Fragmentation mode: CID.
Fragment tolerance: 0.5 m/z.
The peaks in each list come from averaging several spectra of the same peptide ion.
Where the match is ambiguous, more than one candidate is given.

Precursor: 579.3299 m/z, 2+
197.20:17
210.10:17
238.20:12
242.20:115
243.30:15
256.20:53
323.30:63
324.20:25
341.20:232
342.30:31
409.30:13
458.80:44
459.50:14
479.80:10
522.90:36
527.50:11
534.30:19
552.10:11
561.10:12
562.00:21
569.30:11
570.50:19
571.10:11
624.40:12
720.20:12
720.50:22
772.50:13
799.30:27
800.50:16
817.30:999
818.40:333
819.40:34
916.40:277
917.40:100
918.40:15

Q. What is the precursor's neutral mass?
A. It comes to 1156.645 Da, via (m/z − 1.00728) × 2.

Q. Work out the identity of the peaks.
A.
ion	m/z
y_7	720.50
y_8 +P	817.30
y_9 +V	916.40
y_9++	458.80
y_10++ +K	522.90
b_2 +LK	242.20
b_3 +V	341.20
b_6 +PGE	624.40
y_8-H2O	799.30
b_3-H2O	323.30
y_8 13C	818.40
y_9 13C	917.40

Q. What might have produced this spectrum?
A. LKVPGETQTGK (confidence 99%)

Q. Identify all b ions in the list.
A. b2, b3 and b6.